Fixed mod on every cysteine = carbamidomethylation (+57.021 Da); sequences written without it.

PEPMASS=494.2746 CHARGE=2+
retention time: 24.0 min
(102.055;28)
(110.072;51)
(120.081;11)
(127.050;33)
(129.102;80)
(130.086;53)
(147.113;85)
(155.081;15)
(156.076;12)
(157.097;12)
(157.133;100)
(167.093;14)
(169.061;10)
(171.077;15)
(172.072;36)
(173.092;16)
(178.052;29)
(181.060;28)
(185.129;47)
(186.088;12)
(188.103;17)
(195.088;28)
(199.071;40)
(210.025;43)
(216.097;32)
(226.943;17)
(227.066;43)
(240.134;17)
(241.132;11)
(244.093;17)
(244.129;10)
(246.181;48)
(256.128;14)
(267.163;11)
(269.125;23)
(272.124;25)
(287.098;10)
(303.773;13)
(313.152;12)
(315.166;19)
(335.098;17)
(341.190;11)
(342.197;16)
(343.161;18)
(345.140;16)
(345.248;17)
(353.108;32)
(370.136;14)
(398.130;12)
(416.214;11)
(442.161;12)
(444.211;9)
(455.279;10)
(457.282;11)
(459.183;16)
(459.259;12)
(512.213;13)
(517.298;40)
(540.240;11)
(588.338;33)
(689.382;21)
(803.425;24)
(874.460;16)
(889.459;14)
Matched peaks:
ion	m/z
a2	157.133
y1	147.113
y1-H2O	129.102
y1-NH3	130.086
y2	246.181
b2	185.129
y5	517.298
y6	588.338
int. GDV	272.124
y8	803.425
y7	689.382
int. AGDV	343.161
y3	345.248
int. AGD	244.093
y9	874.460
int. TAGD	345.140
Match: LANTAGDVVK [0.99]
Mods: none; Theoretical neutral mass: 986.5397 Da; Share of listed intensity explained: 42%; Backbone bonds with an ion: 8 of 9; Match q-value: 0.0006; Order taken from the database: G6-D7

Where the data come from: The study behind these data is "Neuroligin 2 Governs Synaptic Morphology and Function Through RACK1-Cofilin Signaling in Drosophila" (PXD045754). The origin of the sample is Drosophila melanogaster. Proteolysis was carried out with trypsin. Acquisition: HCD on Q Exactive.